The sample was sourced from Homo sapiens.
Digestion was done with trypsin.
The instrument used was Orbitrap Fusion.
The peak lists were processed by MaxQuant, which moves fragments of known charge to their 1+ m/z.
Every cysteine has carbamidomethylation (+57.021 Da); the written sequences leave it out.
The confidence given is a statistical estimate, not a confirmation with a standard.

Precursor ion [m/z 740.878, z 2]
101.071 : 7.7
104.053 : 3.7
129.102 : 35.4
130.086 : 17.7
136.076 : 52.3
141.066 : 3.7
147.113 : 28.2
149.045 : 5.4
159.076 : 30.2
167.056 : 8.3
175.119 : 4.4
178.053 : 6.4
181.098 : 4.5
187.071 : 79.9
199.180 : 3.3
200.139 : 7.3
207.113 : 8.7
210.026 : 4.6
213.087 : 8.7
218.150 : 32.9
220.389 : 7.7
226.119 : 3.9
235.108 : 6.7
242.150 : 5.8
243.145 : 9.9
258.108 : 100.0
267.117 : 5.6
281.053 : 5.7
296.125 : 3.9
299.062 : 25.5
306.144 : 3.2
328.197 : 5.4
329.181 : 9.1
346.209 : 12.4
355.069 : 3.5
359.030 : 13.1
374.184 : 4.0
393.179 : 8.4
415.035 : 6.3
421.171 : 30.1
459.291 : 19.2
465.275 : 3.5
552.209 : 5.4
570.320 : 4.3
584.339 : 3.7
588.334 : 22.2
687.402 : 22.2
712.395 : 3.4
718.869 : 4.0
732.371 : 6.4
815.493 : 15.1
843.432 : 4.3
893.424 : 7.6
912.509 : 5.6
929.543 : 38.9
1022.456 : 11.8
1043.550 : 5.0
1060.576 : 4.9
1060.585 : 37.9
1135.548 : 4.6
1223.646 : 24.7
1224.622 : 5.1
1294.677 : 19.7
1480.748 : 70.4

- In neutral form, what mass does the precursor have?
  A neutral mass of 1479.741 Da follows from (m/z − 1.00728) × 2.

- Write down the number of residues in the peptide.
  13 residues.

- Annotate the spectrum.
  [(101.071, "Imm-Q"), (104.053, "Imm-M"), (129.102, "y1-H2O"), (130.086, "y1-NH3"), (136.076, "Imm-Y"), (147.113, "y1"), (159.076, "a2"), (187.071, "b2"), (200.139, "y2-H2O"), (207.113, "int. AY-CO"), (218.150, "y2"), (235.108, "int. AY"), (242.150, "int. LQ"), (243.145, "int. NK"), (258.108, "b3"), (306.144, "int. AAY"), (328.197, "y3-H2O"), (329.181, "y3-NH3"), (346.209, "y3"), (374.184, "int. MNK"), (393.179, "a4"), (421.171, "b4"), (459.291, "y4"), (465.275, "y8++"), (552.209, "b5"), (570.320, "y5-H2O"), (588.334, "y5"), (687.402, "y6"), (732.371, "prec-NH3++"), (815.493, "y7"), (893.424, "b8"), (912.509, "y8-NH3"), (929.543, "y8"), (1022.456, "b9"), (1043.550, "y9-NH3"), (1060.585, "y9"), (1135.548, "b10"), (1223.646, "y10"), (1294.677, "y11"), (1480.748, "prec")]

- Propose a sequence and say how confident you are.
  DAAYMNKVELQAK (0.99)

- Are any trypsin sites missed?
  Cleavage did not occur after K7; the total is 1.